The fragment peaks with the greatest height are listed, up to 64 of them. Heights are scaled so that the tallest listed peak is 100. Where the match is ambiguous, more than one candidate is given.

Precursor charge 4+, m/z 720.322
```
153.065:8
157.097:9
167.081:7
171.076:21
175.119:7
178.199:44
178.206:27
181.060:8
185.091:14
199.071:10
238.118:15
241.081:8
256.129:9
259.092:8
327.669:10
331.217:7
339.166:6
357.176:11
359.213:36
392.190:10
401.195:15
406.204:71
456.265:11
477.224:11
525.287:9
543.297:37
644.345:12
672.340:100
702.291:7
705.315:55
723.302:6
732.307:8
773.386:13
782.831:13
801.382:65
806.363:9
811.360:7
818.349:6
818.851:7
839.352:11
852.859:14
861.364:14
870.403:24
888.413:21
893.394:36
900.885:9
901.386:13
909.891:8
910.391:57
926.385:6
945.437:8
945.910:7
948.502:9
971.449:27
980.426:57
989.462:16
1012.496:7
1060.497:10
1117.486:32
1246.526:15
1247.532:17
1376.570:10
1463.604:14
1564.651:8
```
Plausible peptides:
#1 (tmt)-EPSEESTAPSATSEEHSSTPSDGSSR (prob. 0.99)
Calculated mass: 2877.2587 Da; Matched intensity: 69%; Cleavages seen: 17 of 25; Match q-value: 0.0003; Protein match: Golgin subfamily A member 5 (Golga5, Q9QYE6); Protein positions: 193-218; Organism: Mus musculus; Neutral mass: 2877.259 Da
Fragment ions:
```
153.065:8 = n/a
157.097:9 = int. PS-CO
167.081:7 = int. PS-H2O
171.076:21 = n/a
175.119:7 = y1
178.199:44 = n/a
178.206:27 = n/a
181.060:8 = n/a
185.091:14 = int. PS
199.071:10 = n/a
238.118:15 = int. APS-H2O
241.081:8 = int. EE-H2O
256.129:9 = int. APS
259.092:8 = int. EE
327.669:10 = n/a
331.217:7 = a1
339.166:6 = n/a
357.176:11 = int. STAP
359.213:36 = b1
392.190:10 = n/a
401.195:15 = n/a
406.204:71 = y4
456.265:11 = b2
477.224:11 = n/a
525.287:9 = b3-H2O
543.297:37 = b3
644.345:12 = a4
672.340:100 = b4
702.291:7 = n/a
705.315:55 = y7
723.302:6 = n/a
732.307:8 = n/a
773.386:13 = a5
782.831:13 = n/a
801.382:65 = b5
806.363:9 = y8
811.360:7 = n/a
818.349:6 = n/a
818.851:7 = n/a
839.352:11 = n/a
852.859:14 = n/a
861.364:14 = y17²⁺
870.403:24 = b6-H2O
888.413:21 = b6
893.394:36 = y9
900.885:9 = y18-H2O²⁺
901.386:13 = y18-H2O²⁺ isotope
909.891:8 = y18²⁺
910.391:57 = n/a
926.385:6 = n/a
945.437:8 = n/a
945.910:7 = n/a
948.502:9 = n/a
971.449:27 = b7-H2O
980.426:57 = y10
989.462:16 = b7
1012.496:7 = n/a
1060.497:10 = b8
1117.486:32 = y11
1246.526:15 = y12
1247.532:17 = y12 isotope
1376.570:10 = n/a
1463.604:14 = n/a
1564.651:8 = n/a
```

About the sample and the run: Species: Mus musculus. The proteins had been digested by trypsin. The instrument was Orbitrap Fusion Lumos, and the fragmentation method was HCD.